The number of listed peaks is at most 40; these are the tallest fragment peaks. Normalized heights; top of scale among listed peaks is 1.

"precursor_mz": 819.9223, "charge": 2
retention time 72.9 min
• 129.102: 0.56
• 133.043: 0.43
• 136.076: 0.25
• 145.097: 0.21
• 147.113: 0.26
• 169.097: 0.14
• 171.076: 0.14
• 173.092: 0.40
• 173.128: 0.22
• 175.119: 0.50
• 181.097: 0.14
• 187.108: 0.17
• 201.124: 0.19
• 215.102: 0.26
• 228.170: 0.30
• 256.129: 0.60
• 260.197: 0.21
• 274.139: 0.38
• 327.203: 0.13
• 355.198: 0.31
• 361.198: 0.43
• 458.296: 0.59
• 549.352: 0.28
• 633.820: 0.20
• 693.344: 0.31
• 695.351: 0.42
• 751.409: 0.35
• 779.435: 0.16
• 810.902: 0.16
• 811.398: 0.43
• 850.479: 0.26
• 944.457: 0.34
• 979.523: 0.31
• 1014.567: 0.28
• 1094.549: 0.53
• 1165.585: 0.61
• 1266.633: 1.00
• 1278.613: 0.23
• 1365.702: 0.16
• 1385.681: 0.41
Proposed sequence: TATVTADEVSDFVKR 99%
Modifications: none | Molecular formula: C70H115N19O26 | Calculated mass: 1637.8261 Da | Intensity explained: 54% | Source protein: Melanin-inhibiting protein (MIP, Q4LE89) | Residues: 211-225 | Protein's organism: Tenebrio molitor | Precursor neutral mass: 1637.830 Da | Residues whose order the peaks leave open: T1-A2, S10-D11, F12-K14
Matched peaks: a2 145.097, int(VS-H2O) 169.097, b2 173.092, int(TV-CO) 173.128, y1 175.119, int(VS) 187.108, int(TV) 201.124, int(VK) 228.170, b3-H2O 256.129, b3 274.139, b4-H2O 355.198, y4 549.352, y11²⁺ 633.820, y6 751.409, y7 850.479, y8 979.523, y9 1094.549, y10 1165.585, y11 1266.633, y12 1365.702

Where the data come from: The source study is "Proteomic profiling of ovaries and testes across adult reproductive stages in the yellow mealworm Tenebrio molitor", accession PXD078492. The sample was obtained from Tenebrio molitor. The sample: material: ovary; time: 1 days post-eclosion. enzyme=trypsin. Fragmentation: HCD; instrument: Q Exactive HF.